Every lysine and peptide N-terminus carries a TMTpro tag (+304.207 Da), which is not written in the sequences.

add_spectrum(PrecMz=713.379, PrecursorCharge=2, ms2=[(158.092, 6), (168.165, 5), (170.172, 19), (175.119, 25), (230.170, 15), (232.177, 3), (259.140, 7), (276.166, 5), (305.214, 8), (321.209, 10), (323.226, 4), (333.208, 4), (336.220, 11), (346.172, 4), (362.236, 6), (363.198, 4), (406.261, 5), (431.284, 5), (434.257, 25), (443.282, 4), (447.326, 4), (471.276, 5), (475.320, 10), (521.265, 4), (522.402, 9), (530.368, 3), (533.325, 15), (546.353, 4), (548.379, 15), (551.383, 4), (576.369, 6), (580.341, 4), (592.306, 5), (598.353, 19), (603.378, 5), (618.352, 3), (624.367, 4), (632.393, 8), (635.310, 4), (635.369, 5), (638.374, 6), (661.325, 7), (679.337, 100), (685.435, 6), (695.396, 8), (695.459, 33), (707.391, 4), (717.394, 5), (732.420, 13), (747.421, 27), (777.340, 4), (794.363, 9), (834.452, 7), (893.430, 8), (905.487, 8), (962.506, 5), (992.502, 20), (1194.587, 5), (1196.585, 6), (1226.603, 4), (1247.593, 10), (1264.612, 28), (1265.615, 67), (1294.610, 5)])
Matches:
1) EVVDSAGTSTR	99%
Modifications: only the fixed ones
Share of listed intensity explained: 45%
Cleavages seen: 10 of 10
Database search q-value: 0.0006
Protein: Solute carrier family 23 member 1 (Slc23a1, Q9Z2J0)
Precursor neutral mass: 1424.743 Da
Order not fixed by the main ion series: none
Peak identities:
158.09 → y1-NH3
175.12 → y1
259.14 → y2-NH3
276.17 → y2
305.21 → intact tag
346.17 → y3-NH3
363.20 → y3
406.26 → a1
434.26 → b1
521.27 → y5
533.33 → b2
592.31 → y6
632.39 → b3
661.33 → y7-H2O
679.34 → y7
747.42 → b4
777.34 → y8-NH3
794.36 → y8
834.45 → b5
893.43 → y9
905.49 → b6
962.51 → b7
992.50 → y10

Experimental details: The sample material stems from Mus musculus. Tissue pulverised in liquid nitrogen; whole-tissue lysate in Laemmli buffer or low-soluble fraction after SDS/water washes; S-Trap trypsin digestion, TMT16plex labelling, high-pH RP fractionation; nano-LC C18 on Orbitrap Fusion Lumos, positive DDA. Protease: trypsin. The experiment used Orbitrap Fusion Lumos as its mass spectrometer.